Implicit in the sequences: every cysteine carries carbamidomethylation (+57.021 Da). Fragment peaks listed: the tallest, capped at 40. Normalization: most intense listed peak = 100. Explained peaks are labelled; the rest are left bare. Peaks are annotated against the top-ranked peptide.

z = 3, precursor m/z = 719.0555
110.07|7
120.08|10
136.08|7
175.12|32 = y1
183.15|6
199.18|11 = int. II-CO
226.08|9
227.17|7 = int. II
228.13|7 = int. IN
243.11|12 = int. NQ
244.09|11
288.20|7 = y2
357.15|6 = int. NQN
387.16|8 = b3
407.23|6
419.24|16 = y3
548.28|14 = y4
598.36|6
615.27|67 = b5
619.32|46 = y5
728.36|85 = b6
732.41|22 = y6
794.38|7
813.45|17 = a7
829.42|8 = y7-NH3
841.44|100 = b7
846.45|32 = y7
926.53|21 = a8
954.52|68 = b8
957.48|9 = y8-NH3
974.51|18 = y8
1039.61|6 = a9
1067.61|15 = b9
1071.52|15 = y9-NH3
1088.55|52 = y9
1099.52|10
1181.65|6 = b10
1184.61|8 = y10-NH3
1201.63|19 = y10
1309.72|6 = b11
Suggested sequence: RDDIDIILINQNIAEMIR, confident, 99%
Mods: none
Elemental formula: C92H159N27O30S
Calculated monoisotopic mass: 2154.1467 Da
Bond coverage: 14 of 17
Measured neutral mass: 2154.145 Da
Residues whose order the peaks leave open: R1-D3, I4-D5

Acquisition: Organisms in this study: Spodoptera frugiperda and Trichoplusia ni. Experimental condition: strain: Sf21; material: cells; extract: tryptic peptides, high pH reversed-phase prefractionated; method: MaxQuant Andromeda peak list, HCD FTMS. Protease for the digest: trypsin. These are deconvoluted peaks, so an ion of higher charge, the precursor included, can appear at its 1+ m/z.